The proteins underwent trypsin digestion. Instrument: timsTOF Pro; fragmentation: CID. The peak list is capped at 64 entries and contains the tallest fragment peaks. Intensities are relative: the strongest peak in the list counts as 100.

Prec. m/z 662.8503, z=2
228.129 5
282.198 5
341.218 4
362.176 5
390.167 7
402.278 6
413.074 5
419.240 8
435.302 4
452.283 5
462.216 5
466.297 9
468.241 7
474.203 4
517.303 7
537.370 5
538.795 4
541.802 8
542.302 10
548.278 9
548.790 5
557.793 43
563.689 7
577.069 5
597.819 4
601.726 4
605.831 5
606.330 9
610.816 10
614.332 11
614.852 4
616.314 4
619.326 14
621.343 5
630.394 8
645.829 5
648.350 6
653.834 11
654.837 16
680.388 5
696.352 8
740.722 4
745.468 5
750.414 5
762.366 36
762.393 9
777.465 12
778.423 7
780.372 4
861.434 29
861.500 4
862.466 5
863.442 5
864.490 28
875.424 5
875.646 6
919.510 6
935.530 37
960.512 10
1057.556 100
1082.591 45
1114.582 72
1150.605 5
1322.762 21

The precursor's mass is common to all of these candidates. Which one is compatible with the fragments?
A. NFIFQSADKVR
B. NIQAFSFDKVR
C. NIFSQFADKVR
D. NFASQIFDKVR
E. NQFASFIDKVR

Pick E, NQFASFIDKVR. Tally of matched b and y ions: 4 for A, 4 for B, 4 for C, 5 for D and 10 for E.

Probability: 0.99
Peak assignments: 1082.591 (y9), 935.530 (y8), 864.490 (y7), 777.465 (y6), 542.302 (y9++ iso1), 541.802 (y9++), 630.394 (y5), 517.303 (y4), 402.278 (y3), 1150.605 (b10), 362.176 (a3), 605.831 (y10++)